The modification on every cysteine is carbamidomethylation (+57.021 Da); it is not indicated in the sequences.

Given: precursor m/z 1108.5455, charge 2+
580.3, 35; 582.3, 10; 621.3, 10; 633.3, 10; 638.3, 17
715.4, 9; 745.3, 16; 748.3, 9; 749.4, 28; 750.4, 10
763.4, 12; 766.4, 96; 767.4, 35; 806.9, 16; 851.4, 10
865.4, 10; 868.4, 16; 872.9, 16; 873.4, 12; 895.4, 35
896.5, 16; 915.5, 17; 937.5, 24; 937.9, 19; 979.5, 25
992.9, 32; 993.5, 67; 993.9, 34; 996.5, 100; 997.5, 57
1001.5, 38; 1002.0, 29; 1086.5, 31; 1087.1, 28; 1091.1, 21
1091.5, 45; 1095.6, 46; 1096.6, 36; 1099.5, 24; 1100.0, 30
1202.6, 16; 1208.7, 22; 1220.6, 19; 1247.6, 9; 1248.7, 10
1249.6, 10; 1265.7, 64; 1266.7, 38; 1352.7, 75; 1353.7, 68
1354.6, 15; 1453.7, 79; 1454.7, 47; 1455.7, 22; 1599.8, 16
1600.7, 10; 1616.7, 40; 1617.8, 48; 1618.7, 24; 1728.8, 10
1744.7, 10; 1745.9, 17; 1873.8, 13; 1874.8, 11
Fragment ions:
y4 580.3
y6 +GE 766.4
y7 +E 895.4
y8 +T 996.5
y9 +V 1095.6
y10 +L 1208.7
y11 +G 1265.7
y11++ 633.3
y12 +S 1352.7
y13 +T 1453.7
y14 +Y 1616.7
y15 +Q 1744.7
y15++ 872.9
y16 +E 1873.8
y16++ 937.5
y17++ +Q 1001.5
b6 763.4
b11 1220.6
y6-H2O 748.3
y6-NH3 749.4
y8-NH3 979.5
y11-H2O 1247.6
y11-NH3 1248.7
y14-NH3 1599.8
b5-H2O 582.3
b6-H2O 745.3
b11-H2O 1202.6
precursor-H2O++ 1099.5
y6-NH3 13C 750.4
y6 13C 767.4
y7 13C 896.5
y8 13C 997.5
y9 13C 1096.6
y11-NH3 13C 1249.6
y11 13C 1266.7
y12 13C 1353.7
y13 13C 1454.7
y14-NH3 13C 1600.7
y14 13C 1617.8
y16 13C 1874.8
Peptide: TIQEQYTSGLVTEGERYNK [0.99]
Mass error: +0.3 ppm | Share of listed intensity explained: 70% | Neutral mass: 2215.076 Da | Stretches of unproven order: T1-I2, G14-E15, R16-K19

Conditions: Sample species: Acidithiobacillus caldus. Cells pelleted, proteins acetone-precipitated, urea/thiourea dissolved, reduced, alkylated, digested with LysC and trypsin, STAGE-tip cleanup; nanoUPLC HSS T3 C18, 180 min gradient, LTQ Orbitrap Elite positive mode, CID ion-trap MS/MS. Conditions of this sample: material: planktonic cells. Enzyme used for proteolysis: trypsin. Spectra were acquired on LTQ Orbitrap Elite. Low-resolution MS/MS; allow 0.5 m/z on fragment masses.